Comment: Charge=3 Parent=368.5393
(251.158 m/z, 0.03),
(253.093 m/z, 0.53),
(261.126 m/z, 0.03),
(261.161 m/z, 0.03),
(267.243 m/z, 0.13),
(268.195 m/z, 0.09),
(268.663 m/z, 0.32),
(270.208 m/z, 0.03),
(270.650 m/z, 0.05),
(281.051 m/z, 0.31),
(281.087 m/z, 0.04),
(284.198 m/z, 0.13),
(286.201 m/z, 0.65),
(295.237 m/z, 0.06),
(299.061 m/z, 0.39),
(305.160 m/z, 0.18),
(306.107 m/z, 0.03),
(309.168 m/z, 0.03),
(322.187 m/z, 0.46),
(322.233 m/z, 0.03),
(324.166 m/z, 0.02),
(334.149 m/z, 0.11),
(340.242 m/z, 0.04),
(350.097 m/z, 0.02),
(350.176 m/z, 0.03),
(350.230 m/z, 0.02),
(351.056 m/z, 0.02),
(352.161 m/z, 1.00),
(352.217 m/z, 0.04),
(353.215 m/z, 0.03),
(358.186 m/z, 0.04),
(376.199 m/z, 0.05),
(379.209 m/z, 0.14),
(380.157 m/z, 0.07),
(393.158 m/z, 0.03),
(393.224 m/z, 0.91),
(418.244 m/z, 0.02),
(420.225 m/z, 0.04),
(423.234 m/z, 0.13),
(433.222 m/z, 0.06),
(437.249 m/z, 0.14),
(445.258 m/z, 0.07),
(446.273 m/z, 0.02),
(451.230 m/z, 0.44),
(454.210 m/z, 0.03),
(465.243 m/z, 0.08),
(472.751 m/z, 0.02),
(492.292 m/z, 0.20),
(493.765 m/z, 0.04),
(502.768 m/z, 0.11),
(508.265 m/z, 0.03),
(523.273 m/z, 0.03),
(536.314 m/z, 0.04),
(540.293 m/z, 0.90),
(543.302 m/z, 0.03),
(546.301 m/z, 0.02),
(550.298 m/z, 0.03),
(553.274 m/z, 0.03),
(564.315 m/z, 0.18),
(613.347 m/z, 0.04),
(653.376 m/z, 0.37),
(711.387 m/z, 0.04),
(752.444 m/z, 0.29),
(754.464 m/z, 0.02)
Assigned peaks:
y(2)	322.187
y(3)	393.224
y(4)	540.293
y(4)++	270.650
y(5)	653.376
y(6)	752.444
y(7)++	445.258
y(8)++	502.768
b(3)	352.161
b(4)	451.230
b(5)	564.315
b(6)	711.387
b(8)++	465.243
y(2)-NH3	305.160
y(3)-NH3	376.199
y(8)-H2O++	493.765
b(3)-H2O	334.149
b(4)-H2O	433.222
b(5)-H2O	546.301
a(3)	324.166
a(4)	423.234
internal-DH	253.093
internal-IF	261.161
Best match: VDHVIFAFR
Confidence: 99%
PTMs: none | Precursor error: +3.4 ppm | Intensity explained: 64% | Bond coverage: 8 of 8 | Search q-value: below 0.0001 | Residues the ladder does not order: none

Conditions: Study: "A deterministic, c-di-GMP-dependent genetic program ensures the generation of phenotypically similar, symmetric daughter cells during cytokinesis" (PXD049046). The biological material was derived from Myxococcus xanthus. Sample conditions: material: cells; treatment: biotin 100 µM and cephalexin 35 µg/ml; time: 4 h; medium: 1% CTT liquid medium; extract: streptavidin enrichment of biotinylated proteins, on-bead tryptic digest. Peptides were generated by digestion with trypsin. The instrument in this experiment was Orbitrap Exploris 480; ions were fragmented by HCD.